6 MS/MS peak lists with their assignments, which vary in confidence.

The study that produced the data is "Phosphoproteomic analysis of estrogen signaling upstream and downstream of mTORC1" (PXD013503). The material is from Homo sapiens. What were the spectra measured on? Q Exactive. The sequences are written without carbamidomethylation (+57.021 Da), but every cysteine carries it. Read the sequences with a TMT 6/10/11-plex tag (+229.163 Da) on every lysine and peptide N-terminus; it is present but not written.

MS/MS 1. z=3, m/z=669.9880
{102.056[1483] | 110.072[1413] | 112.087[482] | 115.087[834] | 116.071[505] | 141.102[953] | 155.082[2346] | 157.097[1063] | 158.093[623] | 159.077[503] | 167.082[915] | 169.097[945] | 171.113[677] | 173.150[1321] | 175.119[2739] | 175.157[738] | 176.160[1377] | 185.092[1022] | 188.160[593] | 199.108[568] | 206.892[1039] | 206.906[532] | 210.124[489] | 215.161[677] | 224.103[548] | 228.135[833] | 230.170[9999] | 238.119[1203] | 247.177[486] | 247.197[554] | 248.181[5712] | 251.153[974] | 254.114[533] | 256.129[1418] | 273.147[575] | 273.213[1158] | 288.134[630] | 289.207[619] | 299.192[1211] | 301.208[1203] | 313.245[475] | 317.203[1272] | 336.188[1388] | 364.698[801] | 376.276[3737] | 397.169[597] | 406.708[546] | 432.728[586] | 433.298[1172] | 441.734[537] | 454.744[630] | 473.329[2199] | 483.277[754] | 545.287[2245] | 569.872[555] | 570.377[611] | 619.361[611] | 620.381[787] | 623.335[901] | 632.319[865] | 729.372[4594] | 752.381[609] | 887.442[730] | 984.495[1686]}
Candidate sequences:
#1 RDTS[+79.9663]GPTPGTPSPAMAR [moderate]
#2 RDT[+79.9663]SGPTPGTPSPAMAR [very low]
Protein's organism: Homo sapiens
Marked peaks under the best match: intact tag 230.170; y7 729.372; y1 175.119; y5 545.287; y10 984.495; GPT internal 256.129; b4-H3PO4++ 336.188; GPT-H2O internal 238.119; b2++ 251.153; y6 632.319; b5-H3PO4++ 364.698; y9 887.442; y1-NH3 158.093; y5++ 273.147; y8-H2O++ 406.708; R-NH3 immonium 112.087

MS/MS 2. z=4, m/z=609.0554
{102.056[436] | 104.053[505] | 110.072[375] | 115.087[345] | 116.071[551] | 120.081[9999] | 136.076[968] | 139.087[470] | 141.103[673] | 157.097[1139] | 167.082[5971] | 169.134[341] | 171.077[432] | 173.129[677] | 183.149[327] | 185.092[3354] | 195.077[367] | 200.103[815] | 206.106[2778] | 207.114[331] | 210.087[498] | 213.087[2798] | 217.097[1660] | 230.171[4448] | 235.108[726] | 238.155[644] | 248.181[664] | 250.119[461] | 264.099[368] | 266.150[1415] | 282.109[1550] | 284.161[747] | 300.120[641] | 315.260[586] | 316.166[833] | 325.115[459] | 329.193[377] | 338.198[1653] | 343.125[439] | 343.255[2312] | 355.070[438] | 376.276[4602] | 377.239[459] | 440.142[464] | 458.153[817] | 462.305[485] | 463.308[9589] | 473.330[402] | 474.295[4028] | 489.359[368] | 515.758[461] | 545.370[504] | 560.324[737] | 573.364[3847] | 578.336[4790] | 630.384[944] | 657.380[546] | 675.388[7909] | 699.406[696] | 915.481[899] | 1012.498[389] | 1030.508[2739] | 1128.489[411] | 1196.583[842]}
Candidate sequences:
#1 IMVGS[+79.9663]TDDPSVFSLPDSK [moderate]
#2 IMVGST[+79.9663]DDPSVFSLPDSK [very low]
Protein's organism: Homo sapiens
Marked peaks under the best match: F immonium 120.081; y2 463.308; y4 675.388; PS-H2O internal 167.082; y3 578.336; y1 376.276; intact tag 230.171; b2 474.295; b3 573.364; PS internal 185.092; DP internal 213.087; b8-H3PO4 1030.508; b1 343.255; FS-H2O internal 217.097; y4++ 338.198; DPS-H2O internal 282.109; PSV-H2O internal 266.150; VG internal 157.097; b4 630.384; b7-H3PO4 915.481; PSV internal 284.161; y3-H2O 560.324; FS internal 235.108; b5-H3PO4 699.406; DPS internal 300.120; a1 315.260; y4-H2O 657.380; M immonium 104.053; a3 545.370; b8 1128.489; y4-H2O++ 329.193; FS-CO internal 207.114

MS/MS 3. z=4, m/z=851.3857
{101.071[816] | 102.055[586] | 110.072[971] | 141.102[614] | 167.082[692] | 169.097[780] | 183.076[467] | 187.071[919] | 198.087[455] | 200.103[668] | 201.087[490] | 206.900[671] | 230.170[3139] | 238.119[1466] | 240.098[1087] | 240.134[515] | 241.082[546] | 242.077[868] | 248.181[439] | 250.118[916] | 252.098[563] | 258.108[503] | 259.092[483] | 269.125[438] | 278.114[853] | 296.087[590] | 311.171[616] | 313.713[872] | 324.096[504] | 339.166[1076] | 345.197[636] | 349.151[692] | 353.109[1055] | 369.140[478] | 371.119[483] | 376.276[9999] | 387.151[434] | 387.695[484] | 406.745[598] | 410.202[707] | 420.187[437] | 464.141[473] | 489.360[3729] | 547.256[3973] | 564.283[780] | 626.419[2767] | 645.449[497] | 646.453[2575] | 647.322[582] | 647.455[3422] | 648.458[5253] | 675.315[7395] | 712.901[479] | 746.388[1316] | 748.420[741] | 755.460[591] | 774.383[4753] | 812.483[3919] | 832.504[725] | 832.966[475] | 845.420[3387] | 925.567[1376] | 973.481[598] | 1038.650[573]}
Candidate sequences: no confident match

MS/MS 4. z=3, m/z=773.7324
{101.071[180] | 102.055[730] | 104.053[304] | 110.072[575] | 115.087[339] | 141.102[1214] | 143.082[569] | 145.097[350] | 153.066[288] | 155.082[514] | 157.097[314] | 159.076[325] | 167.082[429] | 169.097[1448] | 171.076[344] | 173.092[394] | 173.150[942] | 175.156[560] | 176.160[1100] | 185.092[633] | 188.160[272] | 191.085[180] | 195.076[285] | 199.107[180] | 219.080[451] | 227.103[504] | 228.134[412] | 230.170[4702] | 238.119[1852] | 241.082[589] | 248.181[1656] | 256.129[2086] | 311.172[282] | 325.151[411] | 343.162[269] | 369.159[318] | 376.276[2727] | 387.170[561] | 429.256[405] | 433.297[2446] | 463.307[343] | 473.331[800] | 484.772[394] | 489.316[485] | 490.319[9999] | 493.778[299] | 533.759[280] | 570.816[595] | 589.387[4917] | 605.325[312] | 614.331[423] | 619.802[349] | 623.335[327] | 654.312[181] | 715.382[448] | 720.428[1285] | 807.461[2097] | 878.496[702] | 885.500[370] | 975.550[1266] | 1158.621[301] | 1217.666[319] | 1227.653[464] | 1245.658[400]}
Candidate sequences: none found

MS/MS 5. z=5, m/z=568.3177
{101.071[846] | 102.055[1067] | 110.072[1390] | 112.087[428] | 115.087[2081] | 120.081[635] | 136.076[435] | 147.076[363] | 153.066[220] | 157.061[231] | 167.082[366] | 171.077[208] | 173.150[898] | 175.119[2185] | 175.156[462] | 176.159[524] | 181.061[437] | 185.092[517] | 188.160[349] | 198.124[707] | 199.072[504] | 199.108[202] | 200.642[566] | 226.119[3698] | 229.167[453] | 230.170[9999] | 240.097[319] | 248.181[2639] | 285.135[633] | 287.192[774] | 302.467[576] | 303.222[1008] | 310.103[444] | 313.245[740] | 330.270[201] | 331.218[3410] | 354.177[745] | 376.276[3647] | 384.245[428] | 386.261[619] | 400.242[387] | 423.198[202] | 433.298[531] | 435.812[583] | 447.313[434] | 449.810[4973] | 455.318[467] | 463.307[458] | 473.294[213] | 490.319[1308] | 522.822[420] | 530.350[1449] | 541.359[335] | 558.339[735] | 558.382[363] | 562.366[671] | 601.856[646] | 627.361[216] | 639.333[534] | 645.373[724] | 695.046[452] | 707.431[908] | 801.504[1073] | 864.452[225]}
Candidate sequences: no confident match

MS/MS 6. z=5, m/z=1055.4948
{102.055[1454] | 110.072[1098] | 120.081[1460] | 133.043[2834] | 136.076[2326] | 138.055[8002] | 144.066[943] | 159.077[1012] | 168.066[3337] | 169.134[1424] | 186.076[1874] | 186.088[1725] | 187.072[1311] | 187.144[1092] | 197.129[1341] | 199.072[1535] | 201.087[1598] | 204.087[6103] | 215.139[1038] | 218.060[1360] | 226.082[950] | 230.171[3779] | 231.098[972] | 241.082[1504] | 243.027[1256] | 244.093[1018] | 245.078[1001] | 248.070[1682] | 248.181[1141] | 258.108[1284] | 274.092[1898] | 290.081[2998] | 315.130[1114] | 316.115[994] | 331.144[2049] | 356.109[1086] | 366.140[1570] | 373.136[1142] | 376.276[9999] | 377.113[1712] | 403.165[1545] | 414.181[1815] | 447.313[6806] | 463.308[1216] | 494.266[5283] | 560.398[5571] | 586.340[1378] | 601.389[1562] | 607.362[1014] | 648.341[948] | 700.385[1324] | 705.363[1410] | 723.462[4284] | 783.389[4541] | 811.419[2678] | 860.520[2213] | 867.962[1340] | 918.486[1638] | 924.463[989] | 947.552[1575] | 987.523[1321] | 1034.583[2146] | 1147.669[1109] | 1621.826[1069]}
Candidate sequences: unassigned